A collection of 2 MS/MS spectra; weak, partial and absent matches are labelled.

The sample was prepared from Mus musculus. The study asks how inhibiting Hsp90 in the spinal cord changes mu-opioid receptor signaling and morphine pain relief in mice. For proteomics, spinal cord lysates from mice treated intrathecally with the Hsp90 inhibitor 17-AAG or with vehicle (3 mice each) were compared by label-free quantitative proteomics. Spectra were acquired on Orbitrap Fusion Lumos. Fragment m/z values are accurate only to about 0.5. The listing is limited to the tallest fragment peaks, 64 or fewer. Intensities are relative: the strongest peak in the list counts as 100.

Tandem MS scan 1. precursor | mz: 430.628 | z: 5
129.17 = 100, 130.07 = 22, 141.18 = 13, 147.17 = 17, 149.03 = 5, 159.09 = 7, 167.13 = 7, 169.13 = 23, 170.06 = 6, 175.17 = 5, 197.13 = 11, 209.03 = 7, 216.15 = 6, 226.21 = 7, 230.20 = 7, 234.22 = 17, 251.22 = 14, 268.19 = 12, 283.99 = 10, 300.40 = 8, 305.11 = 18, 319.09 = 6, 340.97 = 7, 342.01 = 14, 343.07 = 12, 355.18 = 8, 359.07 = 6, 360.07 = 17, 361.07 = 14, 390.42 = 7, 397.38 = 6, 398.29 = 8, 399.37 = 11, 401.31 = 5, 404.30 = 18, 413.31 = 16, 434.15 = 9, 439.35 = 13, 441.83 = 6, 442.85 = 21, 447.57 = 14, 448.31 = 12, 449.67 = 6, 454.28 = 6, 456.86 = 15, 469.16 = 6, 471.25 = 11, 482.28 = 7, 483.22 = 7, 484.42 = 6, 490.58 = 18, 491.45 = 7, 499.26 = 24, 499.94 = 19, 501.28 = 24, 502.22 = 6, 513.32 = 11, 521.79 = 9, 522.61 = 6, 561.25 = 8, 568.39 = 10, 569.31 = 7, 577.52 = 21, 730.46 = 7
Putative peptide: QRADS(+79.97)RESLKPATKPVASK, 65%; else QRADSRES(+79.97)LKPATKPVASK, 30%
The peaks do not settle the modification site.
From protein: Microtubule-associated protein 1B (Map1b, P14873)
Organism: Mus musculus
Identified fragments (best match): 147.17 (y1) | 234.22 (y2) | 305.11 (y3) | 404.30 (y4) | 501.28 (y5) | 251.22 (y5++) | 730.46 (y7) | 401.31 (y8++) | 471.25 (b4) | 129.17 (y1-H2O) | 216.15 (y2-H2O) | 268.19 (b2-NH3) | 454.28 (b4-NH3) | 413.31 (b7-H3PO4++) | 456.86 (b8-H3PO4++) | 513.32 (b9-H3PO4++) | 577.52 (b10-H3PO4++) | 502.22 (y5 isotope)

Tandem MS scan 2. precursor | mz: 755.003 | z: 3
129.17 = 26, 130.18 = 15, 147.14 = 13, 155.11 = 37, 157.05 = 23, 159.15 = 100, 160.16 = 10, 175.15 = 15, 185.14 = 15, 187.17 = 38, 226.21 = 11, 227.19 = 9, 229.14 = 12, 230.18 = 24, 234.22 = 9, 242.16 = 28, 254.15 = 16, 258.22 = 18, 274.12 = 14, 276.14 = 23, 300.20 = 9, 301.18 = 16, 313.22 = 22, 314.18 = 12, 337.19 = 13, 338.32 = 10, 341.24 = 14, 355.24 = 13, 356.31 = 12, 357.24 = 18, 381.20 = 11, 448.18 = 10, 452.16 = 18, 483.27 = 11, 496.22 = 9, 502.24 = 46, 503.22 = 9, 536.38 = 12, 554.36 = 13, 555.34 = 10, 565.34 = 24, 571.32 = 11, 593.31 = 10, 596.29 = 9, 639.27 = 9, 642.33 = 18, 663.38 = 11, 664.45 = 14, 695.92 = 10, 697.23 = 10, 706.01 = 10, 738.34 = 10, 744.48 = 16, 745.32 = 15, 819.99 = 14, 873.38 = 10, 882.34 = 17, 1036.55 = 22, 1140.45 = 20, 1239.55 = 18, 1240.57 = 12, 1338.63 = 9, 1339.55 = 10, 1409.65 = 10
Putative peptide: SVSPGVTQAVVEEHCAS(+79.97)PEEK, 99%
Share of listed intensity explained: 40%
From protein: Microtubule-associated protein 1B (Map1b, P14873)
Organism: Mus musculus
Identified fragments: 147.14 (y1) | 276.14 (y2) | 502.24 (y4) | 187.17 (b2) | 274.12 (b3) | 129.17 (y1-H2O) | 258.22 (y2-H2O) | 571.32 (y5-H3PO4) | 882.34 (y8-H3PO4) | 1140.45 (y10-H3PO4) | 1239.55 (y11-H3PO4) | 1338.63 (y12-H3PO4) | 1409.65 (y13-H3PO4) | 819.99 (y15-H3PO4++) | 738.34 (b8-H2O) | 159.15 (a2) | 642.33 (y6-H3PO4 or b13++) | 503.22 (y4 isotope) | 1240.57 (y11-H3PO4 isotope)